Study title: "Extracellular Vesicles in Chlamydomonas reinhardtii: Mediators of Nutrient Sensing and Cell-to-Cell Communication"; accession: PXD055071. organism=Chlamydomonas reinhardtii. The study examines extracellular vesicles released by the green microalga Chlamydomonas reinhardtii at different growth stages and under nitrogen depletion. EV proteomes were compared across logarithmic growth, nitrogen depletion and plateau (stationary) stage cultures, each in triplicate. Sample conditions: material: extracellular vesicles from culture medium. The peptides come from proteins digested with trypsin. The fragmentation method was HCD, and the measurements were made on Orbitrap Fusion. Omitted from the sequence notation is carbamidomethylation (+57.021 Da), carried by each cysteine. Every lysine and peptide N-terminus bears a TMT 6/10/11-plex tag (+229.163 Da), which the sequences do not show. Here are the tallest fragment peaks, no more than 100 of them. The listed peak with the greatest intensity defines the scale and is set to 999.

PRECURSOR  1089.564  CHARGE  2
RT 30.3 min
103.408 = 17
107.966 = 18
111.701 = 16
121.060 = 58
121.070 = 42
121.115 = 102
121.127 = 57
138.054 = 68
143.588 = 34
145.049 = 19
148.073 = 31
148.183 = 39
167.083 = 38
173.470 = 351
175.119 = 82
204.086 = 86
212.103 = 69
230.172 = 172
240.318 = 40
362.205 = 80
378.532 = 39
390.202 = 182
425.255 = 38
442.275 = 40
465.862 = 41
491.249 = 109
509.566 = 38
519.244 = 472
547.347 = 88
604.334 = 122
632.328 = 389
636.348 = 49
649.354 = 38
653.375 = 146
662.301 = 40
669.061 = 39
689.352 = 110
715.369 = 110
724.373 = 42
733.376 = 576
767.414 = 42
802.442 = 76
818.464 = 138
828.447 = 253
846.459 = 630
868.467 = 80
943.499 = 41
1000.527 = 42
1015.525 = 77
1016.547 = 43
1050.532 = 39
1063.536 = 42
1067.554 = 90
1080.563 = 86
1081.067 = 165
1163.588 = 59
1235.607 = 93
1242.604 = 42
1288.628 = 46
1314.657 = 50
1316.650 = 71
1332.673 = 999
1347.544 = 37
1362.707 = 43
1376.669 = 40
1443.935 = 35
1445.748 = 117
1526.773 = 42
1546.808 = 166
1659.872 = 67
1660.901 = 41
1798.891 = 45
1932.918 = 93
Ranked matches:
1. CEITLPGYFTNPNPVAR (prob. 99%)
Mods: only the fixed ones | Monoisotopic mass: 2177.1142 Da | Share of listed intensity explained: 71% | Bond coverage: 13 of 16 | From protein: Tyrosine-protein kinase ephrin type A/B receptor-like domain-containing protein (CHLRE_06g309900v5, A0A2K3DRK8) | Residues: 513-529 | Organism: Chlamydomonas reinhardtii | Precursor neutral mass: 2177.113 Da | Residues whose order the peaks leave open: P12-N13, P14-A16
Explained peaks:
y1 175.119
internal NP 212.103
tag ion 230.172
a1 362.205
b1 390.202
y4-17 425.255
y4 442.275
a2 491.249
b2 519.244
a3 604.334
b3 632.328
y6-17 636.348
y6 653.375
b4-18 715.369
b4 733.376
y7 767.414
a5 818.464
b5-18 828.447
b5 846.459
y8 868.467
b6 943.499
b7 1000.527
y9 1015.525
precursor-18(2+) 1080.563
precursor-17(2+) 1081.067
b8 1163.588
y11 1235.607
y12-18 1314.657
y12 1332.673
y13 1445.748
y14 1546.808
y15 1659.872